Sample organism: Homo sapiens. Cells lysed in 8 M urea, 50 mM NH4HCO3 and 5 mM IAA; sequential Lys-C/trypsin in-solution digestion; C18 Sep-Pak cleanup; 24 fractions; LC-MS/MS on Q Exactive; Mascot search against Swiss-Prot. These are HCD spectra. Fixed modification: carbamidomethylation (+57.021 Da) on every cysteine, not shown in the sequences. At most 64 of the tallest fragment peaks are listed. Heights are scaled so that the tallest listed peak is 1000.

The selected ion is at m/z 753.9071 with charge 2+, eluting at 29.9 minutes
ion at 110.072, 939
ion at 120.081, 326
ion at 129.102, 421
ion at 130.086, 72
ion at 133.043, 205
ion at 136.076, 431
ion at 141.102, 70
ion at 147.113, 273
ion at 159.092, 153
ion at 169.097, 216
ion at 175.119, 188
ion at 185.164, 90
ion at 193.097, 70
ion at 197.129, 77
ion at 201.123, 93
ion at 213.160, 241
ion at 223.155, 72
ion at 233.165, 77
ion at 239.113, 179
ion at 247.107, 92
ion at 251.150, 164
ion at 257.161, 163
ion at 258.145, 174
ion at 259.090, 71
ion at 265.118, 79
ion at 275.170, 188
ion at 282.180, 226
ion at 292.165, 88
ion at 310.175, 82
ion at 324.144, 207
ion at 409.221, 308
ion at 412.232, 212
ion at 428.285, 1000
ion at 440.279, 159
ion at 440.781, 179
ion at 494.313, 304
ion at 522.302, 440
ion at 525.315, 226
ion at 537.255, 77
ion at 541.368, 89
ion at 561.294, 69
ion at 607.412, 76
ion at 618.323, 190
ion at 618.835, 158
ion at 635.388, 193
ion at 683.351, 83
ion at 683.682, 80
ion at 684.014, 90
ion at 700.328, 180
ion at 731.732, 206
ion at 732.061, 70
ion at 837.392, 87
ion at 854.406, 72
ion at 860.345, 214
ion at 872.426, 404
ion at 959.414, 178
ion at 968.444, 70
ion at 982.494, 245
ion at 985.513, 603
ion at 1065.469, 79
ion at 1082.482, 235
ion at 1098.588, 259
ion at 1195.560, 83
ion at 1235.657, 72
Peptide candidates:
#1 GLTHLITMDLHQK (0.50)
#2 GLTHIITMDLHQK (0.50)
Ion assignments for the first candidate:
ion at 110.072, 939 "immonium H"
ion at 120.081, 326 "unknown"
ion at 129.102, 421 "y1-H2O"
ion at 130.086, 72 "y1-NH3"
ion at 133.043, 205 "unknown"
ion at 136.076, 431 "unknown"
ion at 141.102, 70 "unknown"
ion at 147.113, 273 "y1"
ion at 159.092, 153 "unknown"
ion at 169.097, 216 "unknown"
ion at 175.119, 188 "unknown"
ion at 185.164, 90 "unknown"
ion at 193.097, 70 "unknown"
ion at 197.129, 77 "unknown"
ion at 201.123, 93 "unknown"
ion at 213.160, 241 "unknown"
ion at 223.155, 72 "unknown"
ion at 233.165, 77 "unknown"
ion at 239.113, 179 "unknown"
ion at 247.107, 92 "unknown"
ion at 251.150, 164 "unknown"
ion at 257.161, 163 "y2-H2O"
ion at 258.145, 174 "y2-NH3"
ion at 259.090, 71 "unknown"
ion at 265.118, 79 "unknown"
ion at 275.170, 188 "y2"
ion at 282.180, 226 "unknown"
ion at 292.165, 88 "unknown"
ion at 310.175, 82 "unknown"
ion at 324.144, 207 "unknown"
ion at 409.221, 308 "b4"
ion at 412.232, 212 "y3"
ion at 428.285, 1000 "unknown"
ion at 440.279, 159 "unknown"
ion at 440.781, 179 "unknown"
ion at 494.313, 304 "unknown"
ion at 522.302, 440 "b5"
ion at 525.315, 226 "y4"
ion at 537.255, 77 "unknown"
ion at 541.368, 89 "unknown"
ion at 561.294, 69 "unknown"
ion at 607.412, 76 "unknown"
ion at 618.323, 190 "y10²⁺"
ion at 618.835, 158 "unknown"
ion at 635.388, 193 "b6"
ion at 683.351, 83 "unknown"
ion at 683.682, 80 "unknown"
ion at 684.014, 90 "unknown"
ion at 700.328, 180 "unknown"
ion at 731.732, 206 "unknown"
ion at 732.061, 70 "unknown"
ion at 837.392, 87 "unknown"
ion at 854.406, 72 "y7-H2O"
ion at 860.345, 214 "unknown"
ion at 872.426, 404 "y7"
ion at 959.414, 178 "unknown"
ion at 968.444, 70 "unknown"
ion at 982.494, 245 "b9"
ion at 985.513, 603 "y8"
ion at 1065.469, 79 "unknown"
ion at 1082.482, 235 "unknown"
ion at 1098.588, 259 "y9"
ion at 1195.560, 83 "unknown"
ion at 1235.657, 72 "y10"